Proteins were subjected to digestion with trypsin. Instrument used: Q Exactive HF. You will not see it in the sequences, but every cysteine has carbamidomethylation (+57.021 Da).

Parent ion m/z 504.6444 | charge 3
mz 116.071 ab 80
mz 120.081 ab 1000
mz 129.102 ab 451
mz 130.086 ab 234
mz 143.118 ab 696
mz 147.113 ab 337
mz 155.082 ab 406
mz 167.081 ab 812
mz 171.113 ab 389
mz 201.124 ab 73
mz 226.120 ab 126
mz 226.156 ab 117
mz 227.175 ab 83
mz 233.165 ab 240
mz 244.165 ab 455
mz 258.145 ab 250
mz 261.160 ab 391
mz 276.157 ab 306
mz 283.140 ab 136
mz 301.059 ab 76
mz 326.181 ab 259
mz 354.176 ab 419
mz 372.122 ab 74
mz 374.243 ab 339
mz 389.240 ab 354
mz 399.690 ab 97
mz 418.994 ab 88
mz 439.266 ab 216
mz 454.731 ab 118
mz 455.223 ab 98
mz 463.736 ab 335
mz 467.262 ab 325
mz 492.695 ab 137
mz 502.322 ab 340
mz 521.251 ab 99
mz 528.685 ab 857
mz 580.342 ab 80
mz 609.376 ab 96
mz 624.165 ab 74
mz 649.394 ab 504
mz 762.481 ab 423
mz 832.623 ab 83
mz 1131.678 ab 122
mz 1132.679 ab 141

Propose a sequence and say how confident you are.
GLLPGAGAILFLLEK (99%)

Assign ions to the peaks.
- y1 +K, 147.11
- y2 +E, 276.16
- y3 +L, 389.24
- y4 +L, 502.32
- y5 +F, 649.39
- y6 +L, 762.48
- y11, 1131.68
- b2 +GL, 171.11
- y1-H2O, 129.10
- y1-NH3, 130.09
- y2-H2O, 258.15
- a2, 143.12
- int PG, 155.08
- int PGA, 226.12
- int LL, 227.18
- int LF-CO, 233.17
- int LF, 261.16
- int PGAG, 283.14
- int PGAGA, 354.18
- int ILF, 374.24
- int PGAGAI, 467.26
- imm F, 120.08
- y11 13C, 1132.68

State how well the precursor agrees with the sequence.
-0.6 ppm, based on a calculated m/z of 504.6447.